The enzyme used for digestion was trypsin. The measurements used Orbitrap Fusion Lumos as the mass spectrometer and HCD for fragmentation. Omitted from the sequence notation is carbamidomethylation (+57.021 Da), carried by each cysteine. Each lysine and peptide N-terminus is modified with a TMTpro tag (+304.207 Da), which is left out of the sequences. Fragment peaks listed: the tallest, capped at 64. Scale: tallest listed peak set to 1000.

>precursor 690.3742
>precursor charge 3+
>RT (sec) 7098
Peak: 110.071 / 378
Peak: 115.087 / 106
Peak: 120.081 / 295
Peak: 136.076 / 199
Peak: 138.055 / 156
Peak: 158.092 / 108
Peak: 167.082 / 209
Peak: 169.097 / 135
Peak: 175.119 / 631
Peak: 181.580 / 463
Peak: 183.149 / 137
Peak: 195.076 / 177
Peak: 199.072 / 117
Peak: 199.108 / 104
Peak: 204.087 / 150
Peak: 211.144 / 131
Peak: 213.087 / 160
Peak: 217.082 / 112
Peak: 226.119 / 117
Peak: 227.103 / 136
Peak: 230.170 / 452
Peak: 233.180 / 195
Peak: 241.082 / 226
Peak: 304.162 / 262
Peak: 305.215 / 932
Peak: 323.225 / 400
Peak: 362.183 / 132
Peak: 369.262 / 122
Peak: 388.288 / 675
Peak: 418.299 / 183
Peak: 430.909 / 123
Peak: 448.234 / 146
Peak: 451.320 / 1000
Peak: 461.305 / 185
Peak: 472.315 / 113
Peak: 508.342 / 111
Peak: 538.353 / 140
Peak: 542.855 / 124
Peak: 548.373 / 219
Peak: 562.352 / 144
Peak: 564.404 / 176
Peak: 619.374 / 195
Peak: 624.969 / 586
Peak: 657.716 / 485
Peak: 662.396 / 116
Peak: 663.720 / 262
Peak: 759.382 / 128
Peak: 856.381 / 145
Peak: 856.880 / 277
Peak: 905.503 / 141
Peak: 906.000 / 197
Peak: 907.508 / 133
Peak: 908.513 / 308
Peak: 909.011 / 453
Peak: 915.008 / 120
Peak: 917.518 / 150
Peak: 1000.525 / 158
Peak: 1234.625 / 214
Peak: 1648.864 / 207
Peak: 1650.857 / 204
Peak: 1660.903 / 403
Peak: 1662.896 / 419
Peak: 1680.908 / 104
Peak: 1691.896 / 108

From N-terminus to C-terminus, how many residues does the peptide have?
Residue count: 11.

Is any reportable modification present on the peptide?
Yes. What should be reported: phosphorylation on S6.

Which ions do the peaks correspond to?
y1 +R 175.119 | y3 +CL 448.234 | b1^2 +K 369.262 | b4^2 +SFL 542.855 | y1-NH3 158.092 | y6-H3PO4 759.382 | y8-H3PO4 1000.525 | y10-H3PO4 1234.625 | precursor-H3PO4^3 657.716 | Imm-F 120.081 | intact tag 305.215

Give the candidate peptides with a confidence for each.
  KSFLQS[Phospho]LECLR, confident